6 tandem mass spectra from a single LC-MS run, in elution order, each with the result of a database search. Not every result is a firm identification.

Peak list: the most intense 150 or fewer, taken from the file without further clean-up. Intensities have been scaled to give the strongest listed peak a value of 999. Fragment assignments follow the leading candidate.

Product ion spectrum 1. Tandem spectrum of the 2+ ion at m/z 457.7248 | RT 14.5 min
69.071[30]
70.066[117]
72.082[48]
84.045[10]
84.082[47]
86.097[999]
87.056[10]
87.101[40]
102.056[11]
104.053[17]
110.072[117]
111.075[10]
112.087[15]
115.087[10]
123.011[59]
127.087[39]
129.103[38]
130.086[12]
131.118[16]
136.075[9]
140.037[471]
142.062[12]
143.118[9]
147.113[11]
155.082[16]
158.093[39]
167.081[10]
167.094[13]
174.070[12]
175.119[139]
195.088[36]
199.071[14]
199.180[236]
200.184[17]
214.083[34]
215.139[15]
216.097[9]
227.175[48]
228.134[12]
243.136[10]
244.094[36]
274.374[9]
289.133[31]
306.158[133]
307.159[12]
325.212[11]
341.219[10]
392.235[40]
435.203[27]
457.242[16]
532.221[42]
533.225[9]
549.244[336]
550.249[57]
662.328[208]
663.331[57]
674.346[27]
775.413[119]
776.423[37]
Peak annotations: -
Top candidate: none found
Neutral mass: 913.435 Da

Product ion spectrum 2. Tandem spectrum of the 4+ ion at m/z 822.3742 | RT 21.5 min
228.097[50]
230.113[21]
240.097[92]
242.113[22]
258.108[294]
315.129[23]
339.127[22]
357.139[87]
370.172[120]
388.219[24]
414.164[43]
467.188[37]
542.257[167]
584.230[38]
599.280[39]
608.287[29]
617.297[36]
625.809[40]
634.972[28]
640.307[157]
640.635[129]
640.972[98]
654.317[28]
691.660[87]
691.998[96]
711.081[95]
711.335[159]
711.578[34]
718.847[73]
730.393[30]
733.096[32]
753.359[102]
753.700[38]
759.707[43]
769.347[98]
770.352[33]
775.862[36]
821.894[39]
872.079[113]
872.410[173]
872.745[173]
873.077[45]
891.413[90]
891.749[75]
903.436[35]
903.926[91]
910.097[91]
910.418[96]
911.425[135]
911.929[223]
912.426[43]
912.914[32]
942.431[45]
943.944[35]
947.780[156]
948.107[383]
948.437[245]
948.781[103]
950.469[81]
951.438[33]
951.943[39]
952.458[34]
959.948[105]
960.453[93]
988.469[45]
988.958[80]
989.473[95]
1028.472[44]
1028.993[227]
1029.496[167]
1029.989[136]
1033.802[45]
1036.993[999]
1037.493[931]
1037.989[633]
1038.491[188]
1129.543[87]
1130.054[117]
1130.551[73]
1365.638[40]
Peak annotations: -
Top candidate: no confident match
Neutral mass: 3285.468 Da

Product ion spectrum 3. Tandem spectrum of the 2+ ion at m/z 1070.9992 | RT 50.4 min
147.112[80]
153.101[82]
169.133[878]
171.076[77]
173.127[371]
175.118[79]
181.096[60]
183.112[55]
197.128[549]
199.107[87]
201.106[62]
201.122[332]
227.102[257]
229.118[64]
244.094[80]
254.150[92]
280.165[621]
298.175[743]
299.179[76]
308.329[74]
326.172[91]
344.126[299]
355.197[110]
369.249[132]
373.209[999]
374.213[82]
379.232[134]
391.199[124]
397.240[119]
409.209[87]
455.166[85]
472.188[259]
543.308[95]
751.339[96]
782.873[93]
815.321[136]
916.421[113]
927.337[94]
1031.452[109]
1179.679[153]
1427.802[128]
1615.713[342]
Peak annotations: -
Top candidate: not identified
Neutral mass: 2139.984 Da

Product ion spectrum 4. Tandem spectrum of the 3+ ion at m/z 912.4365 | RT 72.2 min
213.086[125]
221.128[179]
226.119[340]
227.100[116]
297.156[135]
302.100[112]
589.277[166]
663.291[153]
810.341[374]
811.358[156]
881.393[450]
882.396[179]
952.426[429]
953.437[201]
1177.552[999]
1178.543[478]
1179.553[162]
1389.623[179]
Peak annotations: 213.086: int. PD, 221.128: a2, 226.119: int. PQ, 297.156: int. PQA, 302.100: int. EGD, 589.277: y10^2+, 663.291: b6, 810.341: y6, 881.393: y7, 882.396: y7 M+1, 952.426: y8, 953.437: y8 M+1, 1177.552: y10, 1389.623: y12
Top candidate: TFEGDIQELLISPDPQAAFQAC(+57.02)ER, very likely
Theoretical neutral mass: 2734.2908 Da
Error: -1.2 ppm
Neutral mass: 2734.288 Da

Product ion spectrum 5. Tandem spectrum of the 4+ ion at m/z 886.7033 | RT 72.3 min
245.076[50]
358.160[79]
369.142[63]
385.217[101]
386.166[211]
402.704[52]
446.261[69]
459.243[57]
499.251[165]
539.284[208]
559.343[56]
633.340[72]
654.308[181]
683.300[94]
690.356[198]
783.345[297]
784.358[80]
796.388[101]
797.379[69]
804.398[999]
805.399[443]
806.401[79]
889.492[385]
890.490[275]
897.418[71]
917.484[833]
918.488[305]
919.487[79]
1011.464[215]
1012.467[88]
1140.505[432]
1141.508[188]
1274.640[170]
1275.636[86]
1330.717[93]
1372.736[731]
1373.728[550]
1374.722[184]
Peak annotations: -
Top candidate: no peptide assigned
Neutral mass: 3542.784 Da

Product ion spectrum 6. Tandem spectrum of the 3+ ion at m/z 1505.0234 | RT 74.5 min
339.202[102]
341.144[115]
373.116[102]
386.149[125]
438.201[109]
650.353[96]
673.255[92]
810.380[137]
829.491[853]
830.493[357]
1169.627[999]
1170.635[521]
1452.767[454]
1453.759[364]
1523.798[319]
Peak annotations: 339.202: int. PQI, 341.144: int. DPQ, 373.116: int. C(+57.02)PD, 386.149: int. PC(+57.02)Q, 438.201: int. PDPQ, 650.353: int. PDPQIV, 829.491: y7, 830.493: y7 M+1, 1169.627: y11, 1170.635: y11 M+1, 1452.767: y13, 1453.759: y13 M+1, 1523.798: y14
Top candidate: FIDDM(+15.99)EDVLC(+57.02)PDPQIVC(+57.02)PDLPC(+57.02)QTDAPWPGGEPPVTFLR, toss-up
Neutral mass: 4512.048 Da

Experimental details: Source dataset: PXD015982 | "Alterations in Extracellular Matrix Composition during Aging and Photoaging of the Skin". The sample was sourced from Homo sapiens. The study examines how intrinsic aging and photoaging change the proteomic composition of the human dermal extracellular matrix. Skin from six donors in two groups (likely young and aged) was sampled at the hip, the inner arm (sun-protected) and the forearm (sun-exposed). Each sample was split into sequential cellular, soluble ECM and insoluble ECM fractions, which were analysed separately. Sample conditions: material: skin, hip. The peptides result from digestion with trypsin. Measurements were performed with LTQ Orbitrap Velos as the instrument.